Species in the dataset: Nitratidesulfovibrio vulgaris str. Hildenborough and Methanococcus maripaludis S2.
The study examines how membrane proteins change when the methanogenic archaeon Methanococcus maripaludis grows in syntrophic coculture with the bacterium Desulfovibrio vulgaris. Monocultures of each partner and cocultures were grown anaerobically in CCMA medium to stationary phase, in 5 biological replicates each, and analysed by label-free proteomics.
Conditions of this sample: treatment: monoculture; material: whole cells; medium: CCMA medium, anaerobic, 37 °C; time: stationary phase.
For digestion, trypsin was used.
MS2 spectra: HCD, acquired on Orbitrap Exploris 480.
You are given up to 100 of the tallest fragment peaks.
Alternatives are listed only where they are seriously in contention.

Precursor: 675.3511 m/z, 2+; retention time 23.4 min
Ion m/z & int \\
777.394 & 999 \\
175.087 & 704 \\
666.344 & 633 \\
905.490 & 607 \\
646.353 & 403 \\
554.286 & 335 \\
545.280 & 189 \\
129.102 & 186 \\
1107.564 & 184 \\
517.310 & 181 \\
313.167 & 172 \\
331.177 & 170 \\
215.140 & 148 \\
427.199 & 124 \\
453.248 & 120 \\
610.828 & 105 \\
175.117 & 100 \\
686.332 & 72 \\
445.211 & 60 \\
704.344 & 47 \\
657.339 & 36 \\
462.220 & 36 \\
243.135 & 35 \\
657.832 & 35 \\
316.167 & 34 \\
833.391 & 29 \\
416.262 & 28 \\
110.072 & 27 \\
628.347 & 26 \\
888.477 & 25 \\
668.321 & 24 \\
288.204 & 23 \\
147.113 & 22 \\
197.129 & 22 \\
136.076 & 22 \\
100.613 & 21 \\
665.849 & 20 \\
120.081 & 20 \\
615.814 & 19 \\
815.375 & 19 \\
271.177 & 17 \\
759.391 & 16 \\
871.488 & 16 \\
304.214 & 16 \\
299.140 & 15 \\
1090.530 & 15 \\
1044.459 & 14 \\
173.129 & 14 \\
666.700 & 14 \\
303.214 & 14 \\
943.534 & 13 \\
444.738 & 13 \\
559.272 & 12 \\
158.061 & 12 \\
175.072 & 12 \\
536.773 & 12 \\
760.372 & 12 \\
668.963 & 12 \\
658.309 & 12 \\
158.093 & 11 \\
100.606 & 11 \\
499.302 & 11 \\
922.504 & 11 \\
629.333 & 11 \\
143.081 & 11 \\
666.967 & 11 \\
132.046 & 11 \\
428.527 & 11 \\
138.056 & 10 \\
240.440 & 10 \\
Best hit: ELW[+15.9949]KMETQLR [secure, 99%]
Modified residues: oxidation on W3
Molecular formula: C59H96N16O18S
Error: +5.0 ppm
Protein's organism: Methanococcus maripaludis
Residues the ladder does not order: none
Ion assignments: y1 = 175.117 | y2 = 288.204 | y3 = 416.262 | y4 = 517.310 | y5 = 646.353 | y6 = 777.394 | y7 = 905.490 | y7++ = 453.248 | y8 = 1107.564 | y8++ = 554.286 | y9++ = 610.828 | b2 = 243.135 | b3 = 445.211 | b5 = 704.344 | b6 = 833.391 | y1-NH3 = 158.093 | y2-NH3 = 271.177 | y4-H2O = 499.302 | y5-H2O = 628.347 | y5-NH3 = 629.333 | y6-H2O = 759.391 | y6-NH3 = 760.372 | y7-NH3++ = 444.738 | y8-NH3 = 1090.530 | y8-H2O++ = 545.280 | b3-H2O = 427.199 | b5-H2O = 686.332 | b6-H2O = 815.375 | a2 = 215.140 | precursor-H2O++ = 666.344 | int. LW[+15.9949] = 316.167 | int. W[+15.9949]K = 331.177 | int. W[+15.9949]KM = 462.220